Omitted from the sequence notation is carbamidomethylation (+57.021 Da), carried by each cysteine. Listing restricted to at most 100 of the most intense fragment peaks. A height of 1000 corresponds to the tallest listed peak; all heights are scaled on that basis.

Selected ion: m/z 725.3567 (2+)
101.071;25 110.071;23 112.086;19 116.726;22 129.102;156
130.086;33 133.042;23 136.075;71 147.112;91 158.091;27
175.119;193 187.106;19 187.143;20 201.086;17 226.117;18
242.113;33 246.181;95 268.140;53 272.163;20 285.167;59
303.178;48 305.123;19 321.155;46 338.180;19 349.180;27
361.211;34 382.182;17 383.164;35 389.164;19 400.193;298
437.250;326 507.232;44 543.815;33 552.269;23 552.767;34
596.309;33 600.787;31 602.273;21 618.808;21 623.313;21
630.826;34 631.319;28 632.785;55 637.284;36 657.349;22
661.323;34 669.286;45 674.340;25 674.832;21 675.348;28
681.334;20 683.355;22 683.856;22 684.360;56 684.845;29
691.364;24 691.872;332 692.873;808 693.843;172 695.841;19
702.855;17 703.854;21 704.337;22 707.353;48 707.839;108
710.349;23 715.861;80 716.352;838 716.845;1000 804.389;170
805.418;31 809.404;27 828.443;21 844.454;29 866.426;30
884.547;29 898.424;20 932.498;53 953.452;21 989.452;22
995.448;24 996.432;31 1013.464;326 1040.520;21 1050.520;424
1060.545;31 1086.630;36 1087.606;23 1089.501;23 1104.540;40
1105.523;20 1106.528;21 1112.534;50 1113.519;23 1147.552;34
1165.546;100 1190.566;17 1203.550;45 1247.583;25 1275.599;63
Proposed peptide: QRDPSGSVADVYR
Estimated confidence: 0.99
Modified residues: none
Molecular formula: C60H96N20O22
Calculated mass: 1448.7008 Da
Precursor mass error: -1.3 ppm
Share of listed intensity explained: 54%
Bond coverage: 11 of 12
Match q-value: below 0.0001
From protein: Uncharacterized protein (GKD58_09235, A0A6I2ND73)
Measured neutral mass: 1448.699 Da
Identified fragments:
  175.12 y1+
  338.18 y2+
  437.25 y3+
  552.27 y4+
  623.31 y5+
  809.40 y7+
  866.43 y8+
  953.45 y9+
  1050.52 y10+
  1165.55 y11+
  661.32 y12++
  285.17 b2+
  400.19 b3+
  321.16 b6++
  898.42 b9+
  1013.46 b10+
  507.23 b10++
  1112.53 b11+
  1275.60 b12+
  158.09 y1-NH3+
  1147.55 y11-H2O+
  268.14 b2-NH3+
  382.18 b3-H2O+
  383.16 b3-NH3+
  995.45 b10-H2O+
  996.43 b10-NH3+
  101.07 a1+
  716.35 p-H2O++
  716.85 p-NH3++
  187.11 int(SV)
  242.11 int(PSG)
  112.09 imm R-NH3
  136.08 imm Y

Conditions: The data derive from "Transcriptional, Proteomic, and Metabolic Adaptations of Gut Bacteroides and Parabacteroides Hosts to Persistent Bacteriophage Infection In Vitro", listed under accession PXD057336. Proteolytic enzyme: trypsin. Measured on Orbitrap Exploris 480 (HCD).